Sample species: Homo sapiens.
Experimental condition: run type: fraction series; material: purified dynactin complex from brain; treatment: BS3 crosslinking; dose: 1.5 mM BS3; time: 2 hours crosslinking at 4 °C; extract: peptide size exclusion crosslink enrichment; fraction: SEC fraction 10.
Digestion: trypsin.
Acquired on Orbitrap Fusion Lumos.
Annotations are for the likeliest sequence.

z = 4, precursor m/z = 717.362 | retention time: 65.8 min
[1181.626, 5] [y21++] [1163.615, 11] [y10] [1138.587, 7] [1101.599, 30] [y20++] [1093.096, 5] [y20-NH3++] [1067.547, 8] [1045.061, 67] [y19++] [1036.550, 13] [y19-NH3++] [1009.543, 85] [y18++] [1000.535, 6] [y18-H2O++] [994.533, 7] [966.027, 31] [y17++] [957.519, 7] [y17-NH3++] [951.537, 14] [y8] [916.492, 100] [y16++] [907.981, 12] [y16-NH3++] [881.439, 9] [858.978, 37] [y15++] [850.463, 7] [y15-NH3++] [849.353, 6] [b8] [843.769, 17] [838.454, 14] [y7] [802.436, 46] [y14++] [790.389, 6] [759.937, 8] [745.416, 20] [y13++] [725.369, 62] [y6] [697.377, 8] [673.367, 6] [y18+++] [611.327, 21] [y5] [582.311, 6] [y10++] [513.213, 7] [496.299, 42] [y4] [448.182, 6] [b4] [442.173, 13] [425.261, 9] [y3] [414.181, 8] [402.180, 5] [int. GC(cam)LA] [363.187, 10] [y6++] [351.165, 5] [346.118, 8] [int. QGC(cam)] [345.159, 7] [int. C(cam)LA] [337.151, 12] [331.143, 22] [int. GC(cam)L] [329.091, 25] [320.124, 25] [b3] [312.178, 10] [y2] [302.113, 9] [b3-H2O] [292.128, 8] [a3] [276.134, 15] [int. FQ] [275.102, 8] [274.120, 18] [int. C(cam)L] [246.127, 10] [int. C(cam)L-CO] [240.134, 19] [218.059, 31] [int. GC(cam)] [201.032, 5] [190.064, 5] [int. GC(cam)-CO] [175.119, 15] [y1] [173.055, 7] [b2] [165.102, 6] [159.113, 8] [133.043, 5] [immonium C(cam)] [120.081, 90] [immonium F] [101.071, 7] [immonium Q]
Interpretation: DGFQGC(cam)LASVDLNGRLPDLINDALHR (99%)
Modified residues: carbamidomethylation on C6 | Formula: C122H196N38O40S | Calculated monoisotopic mass: 2865.4192 Da | Explained intensity: 84% | Bond coverage: 21 of 25 | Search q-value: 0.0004 | From protein: Neurexin-3 (NRXN3, Q9Y4C0) | Organism: Homo sapiens | Observed mass: 2865.419 Da | Order taken from the database: D1-G2, G14-L16, P17-D18